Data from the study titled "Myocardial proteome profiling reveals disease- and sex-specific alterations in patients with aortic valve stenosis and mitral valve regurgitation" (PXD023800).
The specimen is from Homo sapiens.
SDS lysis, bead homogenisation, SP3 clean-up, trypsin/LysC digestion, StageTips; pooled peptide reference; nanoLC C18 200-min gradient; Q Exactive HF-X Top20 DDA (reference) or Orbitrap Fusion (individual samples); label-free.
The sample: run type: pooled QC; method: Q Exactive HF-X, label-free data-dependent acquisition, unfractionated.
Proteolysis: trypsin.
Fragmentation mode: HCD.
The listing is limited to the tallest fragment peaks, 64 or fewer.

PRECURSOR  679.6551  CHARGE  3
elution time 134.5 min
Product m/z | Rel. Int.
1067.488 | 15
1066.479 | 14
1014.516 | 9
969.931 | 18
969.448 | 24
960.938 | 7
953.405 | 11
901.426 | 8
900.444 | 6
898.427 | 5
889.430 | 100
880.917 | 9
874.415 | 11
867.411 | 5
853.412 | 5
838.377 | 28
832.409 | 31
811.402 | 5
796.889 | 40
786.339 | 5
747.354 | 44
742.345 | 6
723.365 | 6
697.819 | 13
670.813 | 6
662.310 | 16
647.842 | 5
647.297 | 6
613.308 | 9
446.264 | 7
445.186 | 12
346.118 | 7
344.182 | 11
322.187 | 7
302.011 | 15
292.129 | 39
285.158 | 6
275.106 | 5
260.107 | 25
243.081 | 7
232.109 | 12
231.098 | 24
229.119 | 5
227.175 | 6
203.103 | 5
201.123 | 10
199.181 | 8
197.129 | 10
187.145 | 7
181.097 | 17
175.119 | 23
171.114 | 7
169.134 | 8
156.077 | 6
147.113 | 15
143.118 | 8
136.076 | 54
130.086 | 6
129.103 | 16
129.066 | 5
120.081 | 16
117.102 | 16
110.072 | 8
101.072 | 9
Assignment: VC[Carbamidomethyl]NAVVTGLSSGQEYQFR with a sodium ion in place of a proton (+21.982 Da); the site is not settled (very likely, 90%)
Organism: Homo sapiens
Observed mass: 2035.943 Da
Peak assignments: 175.12 -> y1; 322.19 -> y2; 613.31 -> y4; 647.30 -> y11^2; 697.82 -> y12^2; 747.35 -> y13^2; 796.89 -> y14^2; 832.41 -> y15^2; 889.43 -> y16^2; 969.45 -> y17^2; 260.11 -> b2; 445.19 -> b4; 880.92 -> y16-NH3^2; 960.94 -> y17-NH3^2; 232.11 -> a2; 143.12 -> int(AV-CO); 171.11 -> int(AV); 201.12 -> int(VT); 285.16 -> int(NAV); 292.13 -> int(YQ); 346.12 -> int(C[Carbamidomethyl]NA); 101.07 -> imm(Q); 120.08 -> imm(F); 136.08 -> imm(Y)